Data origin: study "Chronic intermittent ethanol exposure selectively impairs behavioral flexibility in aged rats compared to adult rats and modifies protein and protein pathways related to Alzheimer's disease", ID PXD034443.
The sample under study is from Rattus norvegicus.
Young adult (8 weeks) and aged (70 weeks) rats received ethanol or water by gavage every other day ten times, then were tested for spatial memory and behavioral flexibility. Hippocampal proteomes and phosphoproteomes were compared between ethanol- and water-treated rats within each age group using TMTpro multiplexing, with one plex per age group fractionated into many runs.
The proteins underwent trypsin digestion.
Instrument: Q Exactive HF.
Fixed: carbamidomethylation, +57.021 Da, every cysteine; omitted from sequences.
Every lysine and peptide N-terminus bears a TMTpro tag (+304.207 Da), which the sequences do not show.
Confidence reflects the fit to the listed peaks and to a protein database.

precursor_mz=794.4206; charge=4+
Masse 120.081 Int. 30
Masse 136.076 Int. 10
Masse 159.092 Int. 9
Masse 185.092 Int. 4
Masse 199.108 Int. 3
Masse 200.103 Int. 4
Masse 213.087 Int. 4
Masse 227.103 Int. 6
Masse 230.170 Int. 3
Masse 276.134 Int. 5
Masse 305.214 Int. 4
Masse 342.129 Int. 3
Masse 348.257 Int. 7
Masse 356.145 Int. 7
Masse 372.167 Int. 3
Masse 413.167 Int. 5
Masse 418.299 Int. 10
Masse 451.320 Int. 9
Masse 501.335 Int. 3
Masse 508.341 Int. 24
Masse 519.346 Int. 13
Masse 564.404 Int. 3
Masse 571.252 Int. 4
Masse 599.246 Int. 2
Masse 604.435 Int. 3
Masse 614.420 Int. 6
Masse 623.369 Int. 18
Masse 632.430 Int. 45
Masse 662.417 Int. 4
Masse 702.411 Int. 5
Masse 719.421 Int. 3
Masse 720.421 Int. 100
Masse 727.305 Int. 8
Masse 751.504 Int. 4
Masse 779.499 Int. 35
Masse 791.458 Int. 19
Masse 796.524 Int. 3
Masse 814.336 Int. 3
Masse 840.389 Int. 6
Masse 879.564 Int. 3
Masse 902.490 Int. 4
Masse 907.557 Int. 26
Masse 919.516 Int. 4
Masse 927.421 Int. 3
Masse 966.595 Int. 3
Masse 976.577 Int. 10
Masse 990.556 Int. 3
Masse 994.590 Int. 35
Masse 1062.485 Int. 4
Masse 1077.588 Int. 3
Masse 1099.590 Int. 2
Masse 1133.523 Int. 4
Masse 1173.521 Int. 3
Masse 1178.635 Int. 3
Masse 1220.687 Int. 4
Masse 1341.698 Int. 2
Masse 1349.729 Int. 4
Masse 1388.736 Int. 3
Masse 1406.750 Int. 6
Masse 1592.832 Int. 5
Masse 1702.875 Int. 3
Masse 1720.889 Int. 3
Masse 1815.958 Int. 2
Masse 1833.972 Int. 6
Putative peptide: ITLFQSPEEGWQLYTSAQAPDGK
Probability correct: 99%
PTMs: only the fixed ones
Elemental formula: C132[13C]14H222N30[15N]4O44
Precursor mass error: +0.1 ppm
Explained intensity: 91%
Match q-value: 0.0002
Protein match: Noelin-2 (Olfm2, Q568Y7)
Residues: 45-67
Observed mass: 3173.653 Da
Ions assigned:
451.320  y1
508.341  y2
623.369  y3
720.421  y4
791.458  y5
919.516  y6
990.556  y7
1077.588  y8
1178.635  y9
1341.698  y10
418.299  b1
519.346  b2
632.430  b3
779.499  b4
907.557  b5
994.590  b6
1220.687  b8
1349.729  b9
1406.750  b10
1592.832  b11
1720.889  b12
1833.972  b13
702.411  y4-H2O
902.490  y6-NH3
501.335  b2-H2O
614.420  b3-H2O
976.577  b6-H2O
1388.736  b10-H2O
1702.875  b12-H2O
1815.958  b13-H2O
604.435  a3
751.504  a4
879.564  a5
966.595  a6
185.092  internal SP
199.108  internal PE-CO
200.103  internal AQ
213.087  internal PD
227.103  internal PE
276.134  internal FQ
356.145  internal PEE
372.167  internal GWQ
413.167  internal PEEG
599.246  internal PEEGW
727.305  internal PEEGWQ
120.081  imm. F
136.076  imm. Y
159.092  imm. W
305.214  whole tag